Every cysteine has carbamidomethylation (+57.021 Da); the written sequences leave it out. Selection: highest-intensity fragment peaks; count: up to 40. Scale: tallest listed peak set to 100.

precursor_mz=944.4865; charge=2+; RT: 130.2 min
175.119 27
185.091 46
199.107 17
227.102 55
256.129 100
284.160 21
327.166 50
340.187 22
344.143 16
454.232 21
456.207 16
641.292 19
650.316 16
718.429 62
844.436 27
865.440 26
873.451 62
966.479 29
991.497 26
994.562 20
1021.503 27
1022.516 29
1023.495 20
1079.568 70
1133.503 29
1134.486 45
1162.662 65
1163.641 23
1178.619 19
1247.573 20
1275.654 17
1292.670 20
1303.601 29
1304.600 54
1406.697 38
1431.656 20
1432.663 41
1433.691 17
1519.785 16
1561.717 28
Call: AAPEINNVIEEATEFIK
Chance of being right: 0.90
Other candidates: nothing close
Monoisotopic mass: 1886.9626 Da
Error: -2.2 ppm
Explained intensity: 24%
Residues the ladder does not order: P3-E4, E10-K17
Annotated peaks:
1079.568,y9
873.451,y15(2+)
1406.697,y12
966.479,y8
340.187,internal PEI
454.232,internal PEIN
1292.670,y11
1178.619,y10
1275.654,y11-NH3
1519.785,y13

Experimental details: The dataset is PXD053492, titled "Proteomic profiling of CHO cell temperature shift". Species of origin: Cricetulus griseus. Experimental condition: strain: CHO-K1 (monoclonal antibody producing); material: cells; medium: SFM-II; treatment: temperature shift to 31 °C. The protein sample was treated with trypsin for digestion. The spectra come from Orbitrap Eclipse, and fragmentation was by HCD.